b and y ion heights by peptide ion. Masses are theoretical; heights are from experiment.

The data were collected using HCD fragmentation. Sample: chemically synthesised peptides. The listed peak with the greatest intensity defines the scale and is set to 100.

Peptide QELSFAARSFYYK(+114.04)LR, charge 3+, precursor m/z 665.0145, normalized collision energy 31
175.119 3 y_1
258.108 6 b_2
288.203 1 y_2
371.193 2 b_3
530.341 3 y_3
623.838 2 y_8²⁺
659.357 100 y_9²⁺
693.404 6 y_4
694.875 34 y_10²⁺
768.410 36 y_11²⁺
811.926 64 y_12²⁺
856.468 5 y_5
868.468 54 y_13²⁺
932.989 9 y_14²⁺
1090.568 2 y_7

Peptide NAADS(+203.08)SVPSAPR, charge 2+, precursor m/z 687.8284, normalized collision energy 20
257.124 19 b_3
272.172 18 y_2
343.209 3 y_3
372.151 15 b_4
430.241 2 y_4
527.294 100 y_5
595.288 3 y_10²⁺
626.362 15 y_6
713.394 9 y_7
848.363 4 b_7
1003.505 8 y_8
1118.532 21 y_9
1189.570 13 y_10

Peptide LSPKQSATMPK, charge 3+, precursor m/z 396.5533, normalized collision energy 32
147.113 13 y_1
201.123 25 b_2
244.166 100 y_2
375.206 13 y_3
445.742 19 y_8²⁺
476.254 10 y_4
494.268 27 y_9²⁺
537.784 11 y_10²⁺
547.291 6 y_5
634.323 24 y_6
762.381 39 y_7
890.476 15 y_8

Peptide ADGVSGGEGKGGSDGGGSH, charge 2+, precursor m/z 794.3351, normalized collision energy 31
156.077 100 y_1
187.071 12 b_2
243.109 16 y_2
244.093 54 b_3
300.130 8 y_3
343.161 20 b_4
357.152 8 y_4
414.173 40 y_5
529.200 10 y_6
551.231 6 y_13²⁺
579.742 20 y_14²⁺
623.258 51 y_15²⁺
672.792 9 y_16²⁺
673.279 24 b_8
701.303 53 y_17²⁺
730.275 57 y_9
758.817 8 y_18²⁺
858.370 13 y_10
915.391 33 y_11
1044.434 8 y_12
1101.456 13 y_13
1158.477 25 y_14
1174.497 10 b_14
1245.509 54 y_15
1432.594 14 b_18

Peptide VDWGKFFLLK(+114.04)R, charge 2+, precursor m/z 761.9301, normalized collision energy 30
175.119 15 y_1
215.103 5 b_2
401.182 6 b_3
417.257 13 y_2
458.203 14 b_4
530.341 21 y_3
533.332 20 y_7²⁺
561.843 18 y_8²⁺
586.298 5 b_5
643.425 25 y_4
654.882 100 y_9²⁺
712.396 30 y_10²⁺
733.367 14 b_6
790.493 60 y_5
880.435 6 b_7
937.562 100 y_6
993.519 5 b_8
1065.657 18 y_7
1106.603 3 b_9
1122.678 36 y_8
1308.758 6 y_9
1348.741 2 b_10

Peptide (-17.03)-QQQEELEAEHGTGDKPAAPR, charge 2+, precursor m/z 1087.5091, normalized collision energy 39
175.119 9 y_1
240.098 34 b_2
272.172 21 y_2
343.209 9 y_3
368.156 58 b_3
414.246 5 y_4
485.259 2 y_10²⁺
497.199 40 b_4
511.299 45 y_5
553.789 10 y_11²⁺
618.310 2 y_12²⁺
626.242 25 b_5
639.394 100 y_6
653.829 4 y_13²⁺
718.350 2 y_14²⁺
739.326 7 b_6
754.421 3 y_7
811.442 8 y_8
868.368 2 b_7
912.490 8 y_9
969.511 34 y_10
1106.570 24 y_11
1205.507 1 b_10
1235.613 10 y_12
1306.650 12 y_13
1435.692 8 y_14
1535.625 1 b_14
1548.776 4 y_15
1677.819 1 y_16
1806.862 1 y_17

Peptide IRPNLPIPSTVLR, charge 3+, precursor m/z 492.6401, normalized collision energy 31
175.119 5 y_1
270.192 2 b_2
288.203 2 y_2
297.690 7 b_5²⁺
336.706 28 y_6²⁺
346.216 21 b_6²⁺
387.271 2 y_3
481.288 13 b_4
488.319 9 y_4
575.351 20 y_5
594.372 78 b_5
672.404 100 y_6
691.425 2 b_6
785.488 3 y_7
804.509 21 b_7
882.541 3 y_8

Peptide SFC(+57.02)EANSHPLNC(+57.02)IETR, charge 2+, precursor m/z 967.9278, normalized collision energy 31
175.119 5 y_1
235.108 2 b_2
276.167 12 y_2
395.138 5 b_3
405.209 4 y_3
501.755 1 y_8²⁺
518.293 2 y_4
524.181 5 b_4
570.285 3 y_9²⁺
595.218 3 b_5
670.822 2 y_11²⁺
678.324 6 y_5
706.341 6 y_12²⁺
709.261 1 b_6
770.862 2 y_13²⁺
792.367 8 y_6
796.293 5 b_7
850.878 11 y_14²⁺
924.412 1 y_15²⁺
933.352 15 b_8
1002.504 100 y_8
1139.563 16 y_9
1143.489 3 b_10
1226.595 11 y_10
1340.638 7 y_11
1411.675 4 y_12
1540.717 2 y_13

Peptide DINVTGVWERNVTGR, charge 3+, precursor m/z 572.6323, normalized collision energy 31
175.119 2 y_1
229.118 13 b_2
343.161 14 b_3
351.704 2 y_6²⁺
442.230 2 b_4
509.265 5 y_8²⁺
558.799 2 y_9²⁺
587.310 25 y_10²⁺
637.834 78 y_11²⁺
687.368 26 y_12²⁺
692.354 3 b_12²⁺
744.389 100 y_13²⁺

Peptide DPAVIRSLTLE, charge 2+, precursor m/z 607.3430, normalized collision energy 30
148.060 32 y_1
213.087 36 b_2
261.145 44 y_2
284.124 96 b_3
362.192 8 y_3
383.193 33 b_4
477.274 20 b_9²⁺
549.830 7 y_10²⁺
652.378 8 b_6
718.409 30 y_6
739.410 5 b_7
831.493 100 y_7
852.494 28 b_8
930.562 45 y_8
953.541 52 b_9
1001.599 42 y_9
1066.625 20 b_10